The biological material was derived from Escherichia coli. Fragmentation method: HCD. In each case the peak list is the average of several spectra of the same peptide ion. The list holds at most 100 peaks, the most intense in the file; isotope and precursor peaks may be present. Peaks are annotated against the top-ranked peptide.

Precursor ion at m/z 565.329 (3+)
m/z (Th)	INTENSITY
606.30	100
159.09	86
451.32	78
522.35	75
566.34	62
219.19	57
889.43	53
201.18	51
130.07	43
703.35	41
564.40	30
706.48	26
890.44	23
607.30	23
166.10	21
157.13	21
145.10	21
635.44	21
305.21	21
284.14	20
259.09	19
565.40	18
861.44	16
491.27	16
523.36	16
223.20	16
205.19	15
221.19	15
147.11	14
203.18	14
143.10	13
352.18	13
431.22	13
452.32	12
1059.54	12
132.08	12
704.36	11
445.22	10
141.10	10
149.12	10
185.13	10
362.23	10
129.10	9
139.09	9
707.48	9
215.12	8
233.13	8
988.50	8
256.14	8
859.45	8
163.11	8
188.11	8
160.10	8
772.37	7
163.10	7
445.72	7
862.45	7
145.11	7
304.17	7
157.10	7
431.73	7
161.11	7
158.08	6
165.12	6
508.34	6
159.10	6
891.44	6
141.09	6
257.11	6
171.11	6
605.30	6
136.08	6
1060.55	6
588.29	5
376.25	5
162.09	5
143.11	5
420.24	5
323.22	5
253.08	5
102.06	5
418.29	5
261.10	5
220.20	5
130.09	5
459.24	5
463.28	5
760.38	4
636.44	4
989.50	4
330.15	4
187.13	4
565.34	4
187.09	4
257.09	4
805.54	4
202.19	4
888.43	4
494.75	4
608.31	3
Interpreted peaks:
| m/z | ion |
|---|---|
| 451.32 | y1 +K(+304.21) |
| 522.35 | y2 +A |
| 635.44 | y3 +I |
| 706.48 | y4 +A |
| 805.54 | y5 +V |
| 362.23 | b1 +(+304.21)-G |
| 491.27 | b2 +E |
| 606.30 | b3 +D |
| 703.35 | b4 +P |
| 889.43 | b5 +W |
| 988.50 | b6 +V |
| 1059.54 | b7 +A |
| 588.29 | b3-H2O |
| 463.28 | a2 |
| 861.44 | a5 |
| 157.13 | int(AI-CO) |
| 171.11 | int(VA) |
| 185.13 | int(AI) |
| 256.14 | int(PW-CO) |
| 284.14 | int(PW) |
| 102.06 | immonium E |
| 159.09 | immonium W |
| 305.21 | tag ion |
| 160.10 | immonium W M+1 |
| 452.32 | y1 M+1 |
| 523.36 | y2 M+1 |
| 607.30 | b3 M+1 |
| 608.31 | b3 M+2 |
| 636.44 | y3 M+1 |
| 704.36 | b4 M+1 |
| 707.48 | y4 M+1 |
| 862.45 | a5 M+1 |
| 890.44 | b5 M+1 |
| 891.44 | b5 M+2 |
| 989.50 | b6 M+1 |
| 1060.55 | b7 M+1 |
Candidates, best first:
1) (+304.21)-GEDPWVAIAK(+304.21) | 99%
Modified residues: an iTRAQ 8-plex tag on the N-terminus and an iTRAQ 8-plex tag on K10; Molecular formula: C64[13C]14H124N18[15N]2O21; Intensity explained: 52%; Cleavages seen: 9 of 9; Source protein: Small ribosomal subunit protein bS1 (rpsA, P0AG67)